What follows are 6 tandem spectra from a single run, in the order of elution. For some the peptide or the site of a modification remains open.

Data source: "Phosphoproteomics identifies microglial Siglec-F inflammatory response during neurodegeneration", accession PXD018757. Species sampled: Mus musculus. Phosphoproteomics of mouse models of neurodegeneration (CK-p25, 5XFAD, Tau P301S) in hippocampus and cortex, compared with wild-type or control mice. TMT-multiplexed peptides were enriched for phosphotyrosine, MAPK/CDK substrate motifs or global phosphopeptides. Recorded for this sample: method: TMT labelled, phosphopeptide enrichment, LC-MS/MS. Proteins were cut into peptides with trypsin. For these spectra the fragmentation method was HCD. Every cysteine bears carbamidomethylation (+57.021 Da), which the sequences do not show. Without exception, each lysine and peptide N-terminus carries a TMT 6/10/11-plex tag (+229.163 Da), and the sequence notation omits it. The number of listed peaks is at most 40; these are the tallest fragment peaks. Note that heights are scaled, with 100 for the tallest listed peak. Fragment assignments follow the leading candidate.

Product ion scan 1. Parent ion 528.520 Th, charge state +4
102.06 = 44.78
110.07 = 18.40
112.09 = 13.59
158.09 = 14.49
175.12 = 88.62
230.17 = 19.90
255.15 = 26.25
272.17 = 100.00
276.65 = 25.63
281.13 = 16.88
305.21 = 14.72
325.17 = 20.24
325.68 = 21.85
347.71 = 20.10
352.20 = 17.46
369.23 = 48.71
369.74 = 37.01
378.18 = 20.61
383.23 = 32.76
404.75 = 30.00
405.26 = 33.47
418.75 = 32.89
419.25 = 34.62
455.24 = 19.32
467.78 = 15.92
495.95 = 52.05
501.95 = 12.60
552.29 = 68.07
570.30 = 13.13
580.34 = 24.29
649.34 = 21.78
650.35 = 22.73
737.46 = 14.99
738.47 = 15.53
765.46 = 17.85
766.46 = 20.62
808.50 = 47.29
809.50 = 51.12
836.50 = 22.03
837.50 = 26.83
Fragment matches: {"y1 +R": 175.12, "y2 +P": 272.17, "y3 +P": 369.23, "y1-NH3": 158.09, "y2-NH3": 255.15, "y3-NH3": 352.20, "immonium E": 102.06, "immonium R-NH3": 112.09, "tag ion": 230.17}
Interpretation: RKTSQS(+79.97)EEEEPPR [weak, 45%]; alternatively RKTS(+79.97)QSEEEEPPR [very weak, 30%]; alternatively RKT(+79.97)SQSEEEEPPR [very weak, 15%]

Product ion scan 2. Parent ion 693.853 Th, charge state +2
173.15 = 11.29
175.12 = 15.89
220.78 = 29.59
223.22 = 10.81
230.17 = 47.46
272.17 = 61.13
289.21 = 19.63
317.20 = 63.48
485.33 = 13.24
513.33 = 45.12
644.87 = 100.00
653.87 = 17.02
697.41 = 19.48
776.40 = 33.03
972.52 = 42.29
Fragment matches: {"y1 +R": 175.12, "y2 +P": 272.17, "b1 +S": 317.20, "b3 +PV": 513.33, "b5 +PS": 697.41, "y8-H3PO4": 776.40, "y10-H3PO4": 972.52, "a1": 289.21, "a3": 485.33, "precursor-H3PO4 2+": 644.87, "tag ion": 230.17}
Interpretation: SPVPSPPGS(+79.97)PR [very strong, 98%]

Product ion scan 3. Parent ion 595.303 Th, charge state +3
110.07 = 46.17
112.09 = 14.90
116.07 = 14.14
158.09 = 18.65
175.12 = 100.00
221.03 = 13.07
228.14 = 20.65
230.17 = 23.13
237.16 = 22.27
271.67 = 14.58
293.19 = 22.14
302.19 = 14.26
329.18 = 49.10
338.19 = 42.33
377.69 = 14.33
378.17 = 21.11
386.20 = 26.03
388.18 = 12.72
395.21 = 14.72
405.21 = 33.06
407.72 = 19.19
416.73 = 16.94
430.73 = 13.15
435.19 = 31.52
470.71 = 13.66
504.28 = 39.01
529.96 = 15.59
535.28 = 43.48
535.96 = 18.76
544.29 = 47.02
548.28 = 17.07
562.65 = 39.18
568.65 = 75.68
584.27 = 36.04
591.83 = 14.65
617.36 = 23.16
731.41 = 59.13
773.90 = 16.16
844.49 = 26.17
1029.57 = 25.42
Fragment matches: {"y1 +R": 175.12, "y3 +TE": 405.21, "y4 +V": 504.28, "y5 +L": 617.36, "y6 +N": 731.41, "y7 +L": 844.49, "y9 +NA": 1029.57, "b2 2+ +SR": 237.16, "b4 2+ +S(+79.97)D": 378.17, "b5 2+ +N": 435.19, "b6 2+ +A": 470.71, "b8 2+ +LN": 584.27, "y1-NH3": 158.09, "y3-NH3": 388.18, "b3-H3PO4 2+": 271.67, "b4-H3PO4 2+": 329.18, "b5-H3PO4 2+": 386.20, "b8-H3PO4 2+": 535.28, "b9-H3PO4 2+": 591.83, "precursor-H3PO4 3+": 562.65, "internal LN": 228.14, "immonium R-NH3": 112.09, "tag ion": 230.17}
Interpretation: SRS(+79.97)DNALNLVTER [strong, 85%]; alternatively S(+79.97)RSDNALNLVTER [very weak, 10%]

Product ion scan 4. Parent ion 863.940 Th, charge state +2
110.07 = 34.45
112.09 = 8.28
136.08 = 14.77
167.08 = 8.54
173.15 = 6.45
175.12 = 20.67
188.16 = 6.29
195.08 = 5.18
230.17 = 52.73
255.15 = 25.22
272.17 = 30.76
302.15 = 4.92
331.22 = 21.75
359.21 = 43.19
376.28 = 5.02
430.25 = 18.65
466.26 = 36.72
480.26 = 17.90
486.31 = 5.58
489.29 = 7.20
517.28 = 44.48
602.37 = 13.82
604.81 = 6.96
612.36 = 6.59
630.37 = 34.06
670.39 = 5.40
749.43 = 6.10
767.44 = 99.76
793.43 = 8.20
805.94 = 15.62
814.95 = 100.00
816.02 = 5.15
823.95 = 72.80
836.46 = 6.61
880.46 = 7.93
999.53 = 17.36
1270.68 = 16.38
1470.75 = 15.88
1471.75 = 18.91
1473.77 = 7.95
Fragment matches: {"y1 +R": 175.12, "y2 +P": 272.17, "y4 +TL": 486.31, "y6 +PS": 670.39, "y7 +P": 767.44, "b1 +E": 359.21, "b2 +A": 430.25, "b3 +S": 517.28, "b4 +L": 630.37, "b5 +Y": 793.43, "y2-NH3": 255.15, "y7-H2O": 749.43, "y8-H3PO4": 836.46, "y9-H3PO4": 999.53, "y12-H3PO4": 1270.68, "b4-H2O": 612.36, "a1": 331.22, "a3": 489.29, "a4": 602.37, "precursor-H3PO4 2+": 814.95, "immonium R-NH3": 112.09, "immonium Y": 136.08, "tag ion": 230.17}
Interpretation: EASLYS(+79.97)PPSTLPR [very strong, 98%]

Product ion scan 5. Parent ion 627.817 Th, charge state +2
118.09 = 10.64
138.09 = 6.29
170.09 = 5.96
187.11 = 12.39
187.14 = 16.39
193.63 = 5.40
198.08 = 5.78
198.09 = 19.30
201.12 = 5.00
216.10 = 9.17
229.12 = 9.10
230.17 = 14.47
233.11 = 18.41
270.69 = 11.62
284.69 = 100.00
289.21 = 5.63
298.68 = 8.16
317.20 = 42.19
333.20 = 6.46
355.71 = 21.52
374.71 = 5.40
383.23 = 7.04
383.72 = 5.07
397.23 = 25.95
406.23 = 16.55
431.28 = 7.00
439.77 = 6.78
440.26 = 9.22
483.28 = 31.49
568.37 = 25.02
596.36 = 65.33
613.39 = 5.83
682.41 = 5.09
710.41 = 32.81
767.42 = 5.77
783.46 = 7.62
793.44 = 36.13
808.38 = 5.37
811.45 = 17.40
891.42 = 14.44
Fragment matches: {"y1 +V": 118.09, "y2 +D": 233.11, "b1 +S": 317.20, "b5": 808.38, "b3-H3PO4": 483.28, "b4-H3PO4": 596.36, "b5-H3PO4": 710.41, "b6-H3PO4": 811.45, "b6-H2O": 891.42, "a1": 289.21, "tag ion": 230.17}
Interpretation: SPS(+79.97)INTIDV [very strong, 98%]

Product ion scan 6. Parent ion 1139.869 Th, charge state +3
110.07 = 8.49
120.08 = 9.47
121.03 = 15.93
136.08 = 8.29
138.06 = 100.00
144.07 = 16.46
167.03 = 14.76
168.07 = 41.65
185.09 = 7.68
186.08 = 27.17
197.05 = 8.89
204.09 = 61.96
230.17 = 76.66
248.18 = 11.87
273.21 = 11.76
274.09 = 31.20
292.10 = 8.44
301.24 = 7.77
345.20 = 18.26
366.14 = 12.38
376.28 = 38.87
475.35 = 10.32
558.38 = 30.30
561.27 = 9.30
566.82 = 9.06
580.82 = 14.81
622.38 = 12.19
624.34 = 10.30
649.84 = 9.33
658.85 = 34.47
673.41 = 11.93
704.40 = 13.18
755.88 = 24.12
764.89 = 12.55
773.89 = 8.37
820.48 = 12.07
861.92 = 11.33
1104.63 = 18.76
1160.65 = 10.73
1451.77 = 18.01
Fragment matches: {"y1 +K": 376.28, "y2 +V": 475.35, "y3 +M(+15.99)": 622.38, "b1 +D": 345.20, "b3 +SE": 561.27, "b7 2+": 580.82, "b8 2+ +S": 624.34, "y3-CH4SO": 558.38, "y4-CH4SO": 673.41, "y5-CH4SO": 820.48, "y9-CH4SO": 1104.63, "y12-CH4SO": 1451.77, "b9-H3PO4 2+": 658.85, "b11-H3PO4 2+": 764.89, "immonium F": 120.08, "immonium Y": 136.08, "tag ion": 230.17}
Interpretation: DSENKGASS(+79.97)PDM(+15.99)EPSYGGGLFDM(+15.99)VK [strong, 85%]